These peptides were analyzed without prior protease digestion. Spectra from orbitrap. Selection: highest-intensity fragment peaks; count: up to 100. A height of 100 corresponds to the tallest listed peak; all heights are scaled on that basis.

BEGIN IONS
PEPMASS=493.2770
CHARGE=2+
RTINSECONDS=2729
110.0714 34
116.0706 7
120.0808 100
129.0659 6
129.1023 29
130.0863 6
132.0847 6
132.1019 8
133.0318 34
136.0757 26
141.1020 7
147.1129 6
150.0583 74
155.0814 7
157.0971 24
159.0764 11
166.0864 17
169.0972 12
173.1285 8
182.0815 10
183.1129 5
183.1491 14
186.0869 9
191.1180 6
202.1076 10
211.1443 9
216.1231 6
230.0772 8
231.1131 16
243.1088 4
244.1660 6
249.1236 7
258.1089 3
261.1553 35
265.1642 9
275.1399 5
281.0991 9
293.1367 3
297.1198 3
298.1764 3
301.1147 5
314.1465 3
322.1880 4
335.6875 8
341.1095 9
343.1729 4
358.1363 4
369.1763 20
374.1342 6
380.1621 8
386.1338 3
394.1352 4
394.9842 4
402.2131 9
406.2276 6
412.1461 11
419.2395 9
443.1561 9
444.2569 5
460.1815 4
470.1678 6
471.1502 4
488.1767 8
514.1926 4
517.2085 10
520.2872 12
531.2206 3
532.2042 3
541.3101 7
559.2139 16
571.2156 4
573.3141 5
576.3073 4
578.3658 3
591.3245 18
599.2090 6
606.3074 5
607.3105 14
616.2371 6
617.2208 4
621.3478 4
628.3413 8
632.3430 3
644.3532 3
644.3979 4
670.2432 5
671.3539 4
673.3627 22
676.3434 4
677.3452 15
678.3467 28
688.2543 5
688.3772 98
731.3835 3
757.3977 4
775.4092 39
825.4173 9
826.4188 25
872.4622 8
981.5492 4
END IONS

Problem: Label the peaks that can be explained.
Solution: 120.08 -> immonium F; 166.09 -> y1; 183.15 -> a2; 211.14 -> b2; 298.18 -> b3; 322.19 -> y2; 335.69 -> y6-H2O^2; 402.21 -> y3-NH3; 419.24 -> y3; 520.29 -> y4; 573.31 -> y5-H2O; 591.32 -> y5; 671.35 -> y6-NH3; 688.38 -> y6; 757.40 -> y7-H2O; 775.41 -> y7; 872.46 -> y8

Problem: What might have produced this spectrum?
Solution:
1. LPSPATPRF (prob. 99%)

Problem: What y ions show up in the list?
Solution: y1, y2, y3, y4, y5, y6, y7 and y8.

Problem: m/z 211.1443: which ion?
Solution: Identity of m/z 211.1443: b2 - the first 2 residues (LP), charge 1+.

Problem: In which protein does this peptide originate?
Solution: Mediator of RNA polymerase II transcription subunit 13-like (MED13L, Q71F56), residues 1038 to 1046.

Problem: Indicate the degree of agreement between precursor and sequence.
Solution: The theoretical value, m/z 493.2769, yields a relative error of +0.2 ppm.